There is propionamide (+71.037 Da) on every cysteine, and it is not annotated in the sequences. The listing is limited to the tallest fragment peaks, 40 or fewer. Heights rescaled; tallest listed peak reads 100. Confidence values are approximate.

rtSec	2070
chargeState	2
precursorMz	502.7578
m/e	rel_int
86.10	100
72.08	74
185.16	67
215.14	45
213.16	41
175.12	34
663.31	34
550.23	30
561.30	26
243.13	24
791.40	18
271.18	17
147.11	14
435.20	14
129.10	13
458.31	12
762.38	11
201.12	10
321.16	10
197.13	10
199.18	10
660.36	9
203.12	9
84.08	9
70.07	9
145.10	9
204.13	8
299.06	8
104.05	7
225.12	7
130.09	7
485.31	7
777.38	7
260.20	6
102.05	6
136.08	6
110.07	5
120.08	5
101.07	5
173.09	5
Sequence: ELVLDNCK (near certain)
PTMs: only the fixed ones | Elemental formula: C42H73N11O15S | Calculated monoisotopic mass: 1003.5008 Da | Mass error: +0.2 ppm | Cleavages seen: 6 of 7 | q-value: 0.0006 | Taxon: Bos taurus | Order taken from the database: E1-L2
Assigned peaks: 72.08 is immonium V; 84.08 is immonium K-NH3; 86.10 is immonium L/I; 102.05 is a1; 129.10 is y1-H2O; 130.09 is y1-NH3; 147.11 is y1; 185.16 is internal-LV-CO; 213.16 is internal-LV; 215.14 is a2; 225.12 is b2-H2O; 243.13 is b2; 321.16 is y2; 435.20 is y3; 550.23 is y4; 663.31 is y5; 762.38 is y6

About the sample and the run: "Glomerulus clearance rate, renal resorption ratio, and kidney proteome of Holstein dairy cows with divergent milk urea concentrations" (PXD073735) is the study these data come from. The analysed material came from Bos taurus. The sample: strain: German Holstein; material: kidney cortex and medulla; medium: total mixed ration, 15% crude protein. The digestion used trypsin. The instrument was Q Exactive HF.